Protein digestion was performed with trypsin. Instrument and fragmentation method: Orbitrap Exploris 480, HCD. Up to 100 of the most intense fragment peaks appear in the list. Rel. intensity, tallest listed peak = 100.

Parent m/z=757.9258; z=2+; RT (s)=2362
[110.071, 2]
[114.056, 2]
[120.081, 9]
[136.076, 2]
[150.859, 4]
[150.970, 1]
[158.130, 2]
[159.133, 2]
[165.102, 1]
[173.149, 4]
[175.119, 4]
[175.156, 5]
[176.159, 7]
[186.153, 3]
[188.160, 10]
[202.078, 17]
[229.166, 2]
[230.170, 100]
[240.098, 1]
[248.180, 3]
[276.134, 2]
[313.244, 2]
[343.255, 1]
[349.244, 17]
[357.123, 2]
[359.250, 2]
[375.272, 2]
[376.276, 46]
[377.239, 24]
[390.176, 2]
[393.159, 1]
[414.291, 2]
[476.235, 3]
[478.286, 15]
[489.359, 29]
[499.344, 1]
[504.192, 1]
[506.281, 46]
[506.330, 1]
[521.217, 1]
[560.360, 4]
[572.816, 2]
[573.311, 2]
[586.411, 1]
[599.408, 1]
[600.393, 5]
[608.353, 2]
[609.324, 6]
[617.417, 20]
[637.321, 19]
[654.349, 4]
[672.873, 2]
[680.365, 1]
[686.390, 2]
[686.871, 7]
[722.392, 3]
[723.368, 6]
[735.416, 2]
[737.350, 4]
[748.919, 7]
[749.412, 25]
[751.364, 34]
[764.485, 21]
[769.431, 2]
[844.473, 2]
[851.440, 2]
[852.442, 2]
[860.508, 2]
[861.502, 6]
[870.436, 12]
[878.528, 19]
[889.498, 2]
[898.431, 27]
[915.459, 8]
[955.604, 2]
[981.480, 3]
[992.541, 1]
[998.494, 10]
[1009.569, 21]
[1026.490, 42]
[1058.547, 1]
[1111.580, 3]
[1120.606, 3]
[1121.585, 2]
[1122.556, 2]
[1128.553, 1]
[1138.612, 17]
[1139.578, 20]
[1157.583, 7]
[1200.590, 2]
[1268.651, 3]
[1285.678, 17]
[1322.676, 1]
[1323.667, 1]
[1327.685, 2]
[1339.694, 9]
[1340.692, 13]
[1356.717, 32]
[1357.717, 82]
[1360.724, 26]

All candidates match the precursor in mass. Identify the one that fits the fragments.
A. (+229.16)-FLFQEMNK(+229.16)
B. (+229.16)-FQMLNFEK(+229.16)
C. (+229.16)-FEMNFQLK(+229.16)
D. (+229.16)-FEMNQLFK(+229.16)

(+229.16)-FEMNFQLK(+229.16), labeled C. b and y ions matched in the spectrum: 4 for A, 5 for B, 14 for C and 10 for D.

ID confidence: high
Interpreted peaks:
| m/z | ion |
|---|---|
| 120.08 | F immonium |
| 230.17 | cleaved tag |
| 276.13 | internal FQ |
| 349.24 | a1 |
| 359.25 | y1-17 |
| 376.28 | y1 |
| 377.24 | b1 |
| 390.18 | internal NFQ |
| 393.16 | internal MNF |
| 478.29 | a2 |
| 489.36 | y2 |
| 506.28 | b2 |
| 521.22 | internal MNFQ |
| 599.41 | y3-18 |
| 600.39 | y3-17 |
| 609.32 | a3 |
| 617.42 | y3 |
| 637.32 | b3 |
| 723.37 | a4 |
| 748.92 | precursor-18^2+ |
| 749.41 | precursor-17^2+ |
| 751.36 | b4 |
| 764.49 | y4 |
| 861.50 | y5-17 |
| 870.44 | a5 |
| 878.53 | y5 |
| 898.43 | b5 |
| 992.54 | y6-17 |
| 998.49 | a6 |
| 1009.57 | y6 |
| 1026.49 | b6 |
| 1111.58 | a7 |
| 1120.61 | y7-18 |
| 1122.56 | b7-17 |
| 1138.61 | y7 |
| 1139.58 | b7 |